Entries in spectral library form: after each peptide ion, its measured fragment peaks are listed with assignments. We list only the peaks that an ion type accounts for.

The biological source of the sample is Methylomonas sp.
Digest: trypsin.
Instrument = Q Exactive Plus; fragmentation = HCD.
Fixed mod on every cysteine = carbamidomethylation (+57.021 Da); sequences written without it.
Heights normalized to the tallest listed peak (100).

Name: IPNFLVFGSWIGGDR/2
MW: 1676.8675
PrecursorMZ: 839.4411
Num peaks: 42
120.0811 35 imm(F)
143.1179 8 int. IG-CO
158.0928 5 y1-NH3
159.0914 10 imm(W)
171.1129 3 int. IG
175.1190 38 y1
183.1495 15 a2
184.1087 5 int. PN-CO
211.1444 13 b2
212.1031 67 int. PN
228.1337 4 int. IGG
230.0780 4 int. GGD
233.1653 7 int. FL-CO
234.1229 9 int. NF-CO
261.1599 10 int. FL
262.1186 7 int. NF
307.1779 3 b3-H2O
308.1616 4 b3-NH3
325.1867 14 b3
359.1714 70 int. PNF
375.2009 9 int. NFL
387.1627 5 y4-NH3
391.1962 4 int. VFGS
404.1885 12 y4
444.2613 33 a4
454.2480 3 b4-H2O
455.2301 10 b4-NH3
472.2554 43 b4
517.2773 8 y5
557.3466 10 a5
571.3263 14 int. PNFLV
585.3371 7 b5
703.3533 11 y6
790.3776 12 y7
847.4070 50 y8
976.4563 4 y9-H2O
994.4742 100 y9
1076.5143 4 y10-NH3
1093.5433 77 y10
1206.6259 39 y11
1353.6960 21 y12
1467.7423 21 y13
Est. probability: 0.99

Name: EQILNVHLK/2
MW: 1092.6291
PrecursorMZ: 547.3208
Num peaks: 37
101.0712 5 imm(Q)
102.0552 35 a1
110.0714 52 imm(H)
129.1022 21 y1-H2O
130.0861 16 y1-NH3
147.1125 23 y1
199.1802 12 int. IL-CO
209.1397 5 int. VH-CO
223.1549 15 int. HL-CO
227.1751 7 int. IL
228.1338 14 int. LN
230.1128 5 a2
237.1340 14 int. VH
240.0973 100 b2-H2O
241.0814 16 b2-NH3
242.1853 4 y2-H2O
251.1497 42 int. HL
258.1078 57 b2
260.1961 21 y2
327.2022 3 int. LNV
341.2182 13 int. ILN
350.2180 10 int. VHL
351.1768 31 int. NVH
353.1810 30 b3-H2O
362.2258 3 y6^2+
371.1923 7 b3
379.2461 5 y3-H2O
397.2549 60 y3
440.2878 5 int. ILNV
464.2604 43 int. LNVH
496.3230 25 y4
593.3397 11 y5-NH3
610.3657 56 y5
679.3792 4 b6-H2O
723.4492 70 y6
836.5336 40 y7
947.5682 4 y8-NH3
Est. probability: 0.99

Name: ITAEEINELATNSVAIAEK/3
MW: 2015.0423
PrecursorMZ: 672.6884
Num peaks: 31
102.0555 47 imm(E)
129.1025 39 y1-H2O
130.0864 21 y1-NH3
147.1128 39 y1
187.1442 43 a2
197.1287 31 b2-H2O
215.1390 44 b2
258.1450 100 y2-H2O
268.1660 22 b3-H2O
276.1561 17 y2
302.1335 13 int. TAE
329.1826 19 y3-H2O
330.1292 23 int. AEE
347.1927 59 y3
357.1769 42 int. EIN
372.1860 18 int. NSVA
397.2085 11 b4-H2O
415.2174 13 b4
431.1775 27 int. TAEE
460.2772 28 y4
526.2498 20 b5-H2O
531.3140 48 y5
544.2596 38 b5
657.3448 24 b6
717.4153 35 y7
831.4597 39 y8
882.4254 13 b8-H2O
900.4316 38 b8
932.5041 44 y9
985.5319 23 y10-H2O
1003.5425 37 y10
Est. probability: 0.99

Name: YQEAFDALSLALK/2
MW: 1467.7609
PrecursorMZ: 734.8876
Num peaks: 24
101.0715 7 imm(Q)
102.0555 5 imm(E)
120.0812 14 imm(F)
129.1026 10 y1-H2O
130.0867 5 y1-NH3
136.0759 100 imm(Y)
147.1131 9 y1
260.1969 6 y2
272.1597 6 int. ALS
275.1028 12 b2-NH3
292.1294 26 b2
329.1458 2 int. QEA
331.2341 9 y3
334.1400 5 int. AFD
385.2470 3 int. ALSL
421.1724 9 b3
444.3183 6 y4
531.3503 9 y5
644.4338 4 y6
715.4734 8 y7
830.5012 9 y8
977.5690 8 y9
1048.6077 7 y10
1177.6469 11 y11
Est. probability: 0.99

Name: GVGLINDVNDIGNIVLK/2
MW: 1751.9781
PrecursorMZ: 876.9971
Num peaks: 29
129.1025 57 a2
130.0867 17 y1-NH3
147.1128 31 y1
157.0973 31 b2
214.1188 100 b3
260.1971 31 y2
284.1983 9 int. GLI
285.1578 18 int. IGN
299.2079 85 a4
327.2026 61 b4
329.1462 14 int. NDV
341.2195 17 int. LIN
343.1629 21 int. IND
359.2662 27 y3
384.2254 11 int. GNIV
398.2416 7 int. GLIN
400.1845 7 int. NDIG
412.2913 19 a5
440.2897 7 b5
472.3482 13 y4
586.3940 9 y5
643.4136 52 y6
652.3261 11 b7-NH3
871.5276 17 y8
985.5728 44 y9
1084.6427 19 y10
1199.6631 20 y11
1313.7076 51 y12
1426.7936 17 y13
Est. probability: 0.99